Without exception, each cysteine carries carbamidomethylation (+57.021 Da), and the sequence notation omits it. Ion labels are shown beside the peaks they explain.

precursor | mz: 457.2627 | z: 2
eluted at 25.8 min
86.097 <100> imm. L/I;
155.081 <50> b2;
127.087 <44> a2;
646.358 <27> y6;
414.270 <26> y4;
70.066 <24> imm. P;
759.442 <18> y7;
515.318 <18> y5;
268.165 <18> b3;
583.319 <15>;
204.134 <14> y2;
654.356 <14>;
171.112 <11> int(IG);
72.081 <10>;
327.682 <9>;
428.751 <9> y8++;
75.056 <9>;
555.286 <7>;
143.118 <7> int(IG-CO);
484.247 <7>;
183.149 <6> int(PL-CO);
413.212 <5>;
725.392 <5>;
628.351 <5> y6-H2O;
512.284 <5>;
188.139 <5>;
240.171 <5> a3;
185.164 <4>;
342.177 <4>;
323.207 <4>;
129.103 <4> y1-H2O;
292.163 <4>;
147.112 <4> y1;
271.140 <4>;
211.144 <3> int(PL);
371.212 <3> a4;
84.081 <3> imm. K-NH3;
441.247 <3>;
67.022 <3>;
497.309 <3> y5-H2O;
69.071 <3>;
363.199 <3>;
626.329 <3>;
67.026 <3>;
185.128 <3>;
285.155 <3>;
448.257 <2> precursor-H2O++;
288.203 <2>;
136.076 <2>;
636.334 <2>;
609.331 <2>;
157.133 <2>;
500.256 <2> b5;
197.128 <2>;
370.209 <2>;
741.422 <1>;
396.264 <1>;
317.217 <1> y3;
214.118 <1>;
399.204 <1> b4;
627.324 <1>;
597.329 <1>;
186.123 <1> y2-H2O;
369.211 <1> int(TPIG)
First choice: GPLMTPIGK
Confidence in the match: 99%
Elemental formula: C41H72N10O11S
Error: +0.6 ppm
Share of listed intensity explained: 73%
Cleavages seen: 8 of 8
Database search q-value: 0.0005
Precursor neutral mass: 912.511 Da
Order not fixed by the main ion series: none

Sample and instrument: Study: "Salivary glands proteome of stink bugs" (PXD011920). Sample conditions: material: salivary glands (mature females); extract: soluble protein, trypsin digest. Protease for the digest: trypsin. Measured on Q Exactive Plus.